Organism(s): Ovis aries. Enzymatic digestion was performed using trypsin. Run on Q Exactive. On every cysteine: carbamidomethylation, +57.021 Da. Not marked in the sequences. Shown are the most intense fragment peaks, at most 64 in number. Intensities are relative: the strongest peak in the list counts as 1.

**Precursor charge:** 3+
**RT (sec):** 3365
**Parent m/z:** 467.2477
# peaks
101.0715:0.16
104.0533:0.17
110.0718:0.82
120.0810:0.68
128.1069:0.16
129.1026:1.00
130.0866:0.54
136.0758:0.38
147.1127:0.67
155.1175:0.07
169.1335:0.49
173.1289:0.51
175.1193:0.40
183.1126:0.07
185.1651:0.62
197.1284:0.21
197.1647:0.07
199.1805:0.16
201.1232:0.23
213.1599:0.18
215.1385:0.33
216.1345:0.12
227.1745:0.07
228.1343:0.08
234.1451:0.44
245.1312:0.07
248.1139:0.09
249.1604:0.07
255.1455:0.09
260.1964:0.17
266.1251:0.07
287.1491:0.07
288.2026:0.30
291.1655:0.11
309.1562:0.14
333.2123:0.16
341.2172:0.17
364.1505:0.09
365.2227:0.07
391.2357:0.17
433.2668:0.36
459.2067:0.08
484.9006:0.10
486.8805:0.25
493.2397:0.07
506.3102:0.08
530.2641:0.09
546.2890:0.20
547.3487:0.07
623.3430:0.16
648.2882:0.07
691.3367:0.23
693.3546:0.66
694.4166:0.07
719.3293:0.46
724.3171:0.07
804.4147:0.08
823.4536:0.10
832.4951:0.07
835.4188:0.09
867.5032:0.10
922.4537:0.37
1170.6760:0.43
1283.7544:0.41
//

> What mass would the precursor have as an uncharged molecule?
Taking the proton mass 1.00728 off the m/z and then multiplying by 3 gives 1398.721 Da.

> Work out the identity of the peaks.
129.1026 -> y1-H2O, 110.0718 -> imm H, 147.1127 -> y1, 185.1651 -> a2, 130.0866 -> y1-NH3, 234.1451 -> y2, 922.4537 -> y8, 213.1599 -> b2, 341.2172 -> b4, 104.0533 -> imm M, 333.2123 -> y3, 216.1345 -> y2-H2O, 835.4188 -> y7, 530.2641 -> y9 2+, 459.2067 -> internal-SLEE, 266.1251 -> internal-GAH

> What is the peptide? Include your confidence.
VLGAHSLEEMVSK
Est. probability: 0.99

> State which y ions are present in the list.
y1, y2, y3, y7, y8 and y9.